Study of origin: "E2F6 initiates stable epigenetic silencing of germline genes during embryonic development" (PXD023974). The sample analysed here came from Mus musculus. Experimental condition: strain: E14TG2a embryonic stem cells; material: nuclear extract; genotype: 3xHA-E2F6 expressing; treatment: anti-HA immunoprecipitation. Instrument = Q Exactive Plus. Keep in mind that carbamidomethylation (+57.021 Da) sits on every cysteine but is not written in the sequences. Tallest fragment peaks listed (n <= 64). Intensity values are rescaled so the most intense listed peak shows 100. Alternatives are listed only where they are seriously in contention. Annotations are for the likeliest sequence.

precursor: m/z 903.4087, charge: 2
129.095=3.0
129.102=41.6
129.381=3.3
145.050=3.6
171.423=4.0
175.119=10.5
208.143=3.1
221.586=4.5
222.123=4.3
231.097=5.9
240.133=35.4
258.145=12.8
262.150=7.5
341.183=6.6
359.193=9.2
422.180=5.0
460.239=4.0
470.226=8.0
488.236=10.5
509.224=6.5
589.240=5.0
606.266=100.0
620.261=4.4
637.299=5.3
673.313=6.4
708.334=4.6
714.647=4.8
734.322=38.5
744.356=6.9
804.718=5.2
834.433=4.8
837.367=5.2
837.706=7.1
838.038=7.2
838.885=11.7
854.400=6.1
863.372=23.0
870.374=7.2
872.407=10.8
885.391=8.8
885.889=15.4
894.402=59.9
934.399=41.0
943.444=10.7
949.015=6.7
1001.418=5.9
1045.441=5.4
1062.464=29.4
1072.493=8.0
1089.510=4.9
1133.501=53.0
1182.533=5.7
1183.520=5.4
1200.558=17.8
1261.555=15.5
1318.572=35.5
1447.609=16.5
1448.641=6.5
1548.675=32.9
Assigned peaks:
| m/z | ion |
|---|---|
| 175.119 | y1 +R |
| 262.150 | y2 +S |
| 422.180 | y3 +C |
| 606.266 | y5 +PS |
| 734.322 | y6 +Q |
| 863.372 | y7 +E |
| 934.399 | y8 +A |
| 1062.464 | y9 +Q |
| 1133.501 | y10 +A |
| 1261.555 | y11 +Q |
| 1318.572 | y12 +G |
| 1447.609 | y13 +E |
| 1548.675 | y14 +T |
| 838.885 | y15^2 +K |
| 258.145 | b2 +EK |
| 359.193 | b3 +T |
| 488.236 | b4 +E |
| 673.313 | b6 +GQ |
| 744.356 | b7 +A |
| 872.407 | b8 +Q |
| 943.444 | b9 +A |
| 1072.493 | b10 +E |
| 1200.558 | b11 +Q |
| 589.240 | y5-17 |
| 1045.441 | y9-17 |
| 240.133 | b2-18 |
| 341.183 | b3-18 |
| 470.226 | b4-18 |
| 854.400 | b8-18 |
| 1182.533 | b11-18 |
| 1183.520 | b11-17 |
| 460.239 | a4 |
| 894.402 | precursor-18^2 |
| 231.097 | TE internal |
Candidate: EKTEGQAQAEQPSCSR
Estimated probability: 0.99
Modified residues: only the fixed ones
Theoretical neutral mass: 1804.8010 Da
Bond coverage: 14 of 15
From protein: RNA-binding motif protein, X-linked 2 (Rbmx2, Q8R0F5)
Position in protein: 173-188
Species: Mus musculus
Precursor neutral mass: 1804.803 Da